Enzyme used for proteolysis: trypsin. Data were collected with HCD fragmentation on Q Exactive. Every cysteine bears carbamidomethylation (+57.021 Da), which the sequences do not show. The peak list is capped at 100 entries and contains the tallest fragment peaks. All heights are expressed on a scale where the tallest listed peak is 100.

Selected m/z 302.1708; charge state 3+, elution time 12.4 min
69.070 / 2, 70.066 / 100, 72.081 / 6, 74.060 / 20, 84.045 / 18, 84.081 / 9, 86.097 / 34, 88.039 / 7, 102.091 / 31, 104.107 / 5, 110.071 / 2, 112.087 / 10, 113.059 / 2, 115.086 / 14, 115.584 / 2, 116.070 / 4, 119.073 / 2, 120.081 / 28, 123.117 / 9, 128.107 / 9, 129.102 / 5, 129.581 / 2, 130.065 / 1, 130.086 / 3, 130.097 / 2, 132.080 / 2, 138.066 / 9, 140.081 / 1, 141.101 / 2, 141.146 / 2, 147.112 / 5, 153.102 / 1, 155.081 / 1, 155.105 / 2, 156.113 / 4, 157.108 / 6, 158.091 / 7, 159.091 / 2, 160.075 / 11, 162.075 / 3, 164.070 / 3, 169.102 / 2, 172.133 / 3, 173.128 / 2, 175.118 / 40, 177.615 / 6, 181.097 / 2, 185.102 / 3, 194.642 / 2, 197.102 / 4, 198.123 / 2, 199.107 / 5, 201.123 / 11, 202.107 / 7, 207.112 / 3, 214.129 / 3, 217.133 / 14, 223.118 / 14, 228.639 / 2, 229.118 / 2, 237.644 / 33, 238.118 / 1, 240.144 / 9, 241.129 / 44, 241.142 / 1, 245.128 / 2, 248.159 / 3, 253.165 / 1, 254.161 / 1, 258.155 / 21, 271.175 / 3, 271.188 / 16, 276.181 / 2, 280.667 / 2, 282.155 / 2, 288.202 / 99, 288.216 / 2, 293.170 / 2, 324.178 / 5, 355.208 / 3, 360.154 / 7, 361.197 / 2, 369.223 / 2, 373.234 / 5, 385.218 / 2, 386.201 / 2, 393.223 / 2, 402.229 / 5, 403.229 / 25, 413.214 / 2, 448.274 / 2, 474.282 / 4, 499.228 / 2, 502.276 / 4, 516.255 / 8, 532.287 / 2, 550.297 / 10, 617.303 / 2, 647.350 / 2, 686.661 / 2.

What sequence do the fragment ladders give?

The 3+ precursor ion, m/z 302.1708, has neutral mass 903.491 Da.

y ladder (C-terminus first), start = water + proton (19.018):
y1 175.118: +156.100 = R
y2 288.202: +113.084 = L/I
y3 403.229: +115.027 = D
y4 550.297: +147.068 = F
y5 647.350: +97.053 = P
The last y ion falls 257.15 short of MH+, which corresponds to a gap, perhaps E + K, or R + T

b ladder, starting at 1.007 for a proton, read from the N-terminus:
b2 258.155: +257.148 = a gap, perhaps E + K, or R + T
b3 355.208: +97.053 = P
b4 502.276: +147.068 = F
b5 617.303: +115.027 = D
From: last b ion; to: whole peptide (MH+ - H2O); difference: 269.18 = a gap, perhaps L/I + R

These singly charged ions give only part of the sequence: [257.148]PFDLR. Each L may be isoleucine.

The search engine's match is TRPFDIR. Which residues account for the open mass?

The gap of 257.148 is TR, calculated 257.149.
Calculated mass 903.493 Da; observed 903.491 Da.

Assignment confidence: 99%
Fragment matches: {"immonium P": 70.066, "a1": 74.060, "immonium L/I": 86.097, "immonium D": 88.039, "immonium R-NH3": 112.087, "immonium F": 120.081, "b2++": 129.581, "y1-H2O": 157.108, "y1-NH3": 158.091, "b3-H2O++": 169.102, "y1": 175.118, "int. DI-CO": 201.123, "int. PF-CO": 217.133, "int. DI": 229.118, "b2-H2O": 240.144, "b2-NH3": 241.129, "int. PF": 245.128, "int. RP": 254.161, "b2": 258.155, "y2-NH3": 271.175, "y2": 288.202, "y5++": 324.178, "b3": 355.208, "int. PFD": 360.154, "y3-H2O": 385.218, "y3-NH3": 386.201, "y6-H2O++": 393.223, "y6++": 402.229, "y3": 403.229, "a4": 474.282, "b4": 502.276, "int. RPFD": 516.255, "y4-H2O": 532.287, "y4": 550.297, "b5": 617.303, "y5": 647.350}